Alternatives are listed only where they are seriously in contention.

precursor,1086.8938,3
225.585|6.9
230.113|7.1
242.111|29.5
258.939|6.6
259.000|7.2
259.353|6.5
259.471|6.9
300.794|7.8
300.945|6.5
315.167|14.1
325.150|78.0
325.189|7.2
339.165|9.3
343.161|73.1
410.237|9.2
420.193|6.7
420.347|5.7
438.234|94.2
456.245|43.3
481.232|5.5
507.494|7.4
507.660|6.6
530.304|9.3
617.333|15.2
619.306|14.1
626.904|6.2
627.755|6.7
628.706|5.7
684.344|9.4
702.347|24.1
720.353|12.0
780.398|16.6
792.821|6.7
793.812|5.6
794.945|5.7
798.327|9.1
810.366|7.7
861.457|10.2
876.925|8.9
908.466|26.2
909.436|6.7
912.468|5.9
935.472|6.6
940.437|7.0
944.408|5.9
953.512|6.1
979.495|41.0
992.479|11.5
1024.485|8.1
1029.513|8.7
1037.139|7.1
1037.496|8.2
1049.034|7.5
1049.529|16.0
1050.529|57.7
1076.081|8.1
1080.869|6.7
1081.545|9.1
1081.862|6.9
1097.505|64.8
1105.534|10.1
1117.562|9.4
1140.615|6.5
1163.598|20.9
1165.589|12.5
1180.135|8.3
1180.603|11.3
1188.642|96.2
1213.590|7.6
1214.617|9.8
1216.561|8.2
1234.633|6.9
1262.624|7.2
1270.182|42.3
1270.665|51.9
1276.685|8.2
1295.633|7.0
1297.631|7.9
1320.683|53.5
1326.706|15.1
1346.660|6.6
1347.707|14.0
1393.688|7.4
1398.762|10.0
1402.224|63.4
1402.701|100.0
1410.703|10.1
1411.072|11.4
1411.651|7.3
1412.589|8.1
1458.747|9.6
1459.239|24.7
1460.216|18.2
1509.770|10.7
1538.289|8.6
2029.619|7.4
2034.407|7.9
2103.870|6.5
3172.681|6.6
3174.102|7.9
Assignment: (ac)-AAGTLYTYPENWRAFKALIAAQYSGAQVR (high)
Formula: C150H224N40O42 | Calculated mass: 3257.6622 Da | Matched intensity: 53% | Bonds covered: 15 of 28 | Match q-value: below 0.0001 | Precursor neutral mass: 3257.660 Da | Order not shown by the fragments: A1-G3, P9-A17, A26-R29
Peaks accounted for: 230.113 is int(AGT); 242.111 is b3; 315.167 is a4; 325.150 is b4-18; 343.161 is b4; 438.234 is b5-18; 456.245 is b5; 530.304 is y5; 617.333 is y6; 619.306 is b6; 702.347 is b7-18; 720.353 is b7; 780.398 is y7; 810.366 is b14-17^2; 908.466 is y8; 979.495 is y9; 1050.529 is y10; 1140.615 is b20^2; 1163.598 is y11; 1180.135 is y21-17^2; 1188.642 is y21^2; 1270.182 is y22^2; 1276.685 is y12; 1320.683 is y23^2; 1393.688 is b25^2; 1402.224 is y24^2; 1458.747 is y25^2; 1459.239 is y25^2 M+1

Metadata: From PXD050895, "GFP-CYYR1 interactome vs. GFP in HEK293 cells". Biological source: Homo sapiens. The sample: strain: HEK293; material: cell lysate; extract: GFP-Trap affinity pull-down. Enzymatic digestion was performed using trypsin. Fragmentation by HCD; spectra measured on Q Exactive HF-X.